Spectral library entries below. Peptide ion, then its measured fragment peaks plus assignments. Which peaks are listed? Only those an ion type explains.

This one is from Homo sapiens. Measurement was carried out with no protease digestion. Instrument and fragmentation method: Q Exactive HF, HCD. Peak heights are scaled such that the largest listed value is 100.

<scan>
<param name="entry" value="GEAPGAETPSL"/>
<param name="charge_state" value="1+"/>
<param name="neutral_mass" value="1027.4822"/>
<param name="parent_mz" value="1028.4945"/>
<mz>86.097 155.082 169.098 171.113 185.093 187.072 199.108 201.088 219.135 226.119 231.098 258.109 284.125 286.140 297.157 298.177 302.136 316.188 327.167 355.162 359.157 394.173 399.225 412.184 417.236 455.226 456.210 465.211 483.222 528.270 553.266 584.271 594.254 599.307 612.264 685.317 695.302 713.312 753.381 771.391 824.420 842.428 1010.484</mz>
<intensity>6 11 3 4 10 7 9 7 12 36 3 18 4 3 10 4 4 77 13 100 8 9 5 12 49 4 84 6 18 5 4 12 8 3 24 17 26 62 22 76 4 14 3</intensity>
<label>"immonium L/I" "int. PG" "int. AP" "int. TP-CO" "int. PS" "b2" "int. TP" "int. EA" "y2" "int. APG" "int. ET" "b3" "int. AET-H2O" "int. TPS" "int. APGA" "y3-H2O" "int. AET" "y3" "a4" "b4" "int. GAET" "b5-H2O" "y4-H2O" "b5" "y4" "a6" "int. PGAET" "b6-H2O" "b6" "y5-H2O" "int. PGAETP" "a7" "b7-H2O" "y6-H2O" "b7" "a8" "b8-H2O" "b8" "y8-H2O" "y8" "y9-H2O" "y9" "p-H2O"</label>
</scan>
Estimated confidence: high